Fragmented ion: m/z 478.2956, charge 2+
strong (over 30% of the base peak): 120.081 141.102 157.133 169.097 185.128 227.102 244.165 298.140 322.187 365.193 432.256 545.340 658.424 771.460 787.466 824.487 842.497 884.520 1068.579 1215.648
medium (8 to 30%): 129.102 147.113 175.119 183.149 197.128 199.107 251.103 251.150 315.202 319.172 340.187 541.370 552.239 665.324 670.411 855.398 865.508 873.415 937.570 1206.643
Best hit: LATELLAPK [0.99]
Precursor error: +1.7 ppm | Share of listed intensity explained: 32% | Bond coverage: 7 of 8 | Neutral mass: 954.577 Da
Peaks accounted for: y1-H2O 129.102 | y1 147.113 | a2 157.133 | b2 185.128 | y2 244.165 | y3 315.202 | y5 541.370 | y6 670.411 | y7 771.460 | y8-H2O 824.487 | y8 842.497

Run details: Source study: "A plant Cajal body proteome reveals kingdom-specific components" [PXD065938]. Organism(s): Nicotiana benthamiana. Recorded for this sample: material: leaf nuclear fractions and isolated Cajal bodies; extract: fluorescence-activated sorted nuclei and particles, crosslink reversed; method: label-free, Orbitrap Exploris 480, top20 HCD; pooled peak list. enzyme=trypsin. Processing: isotope clusters collapsed and converted to charge 1; other peaks left as measured.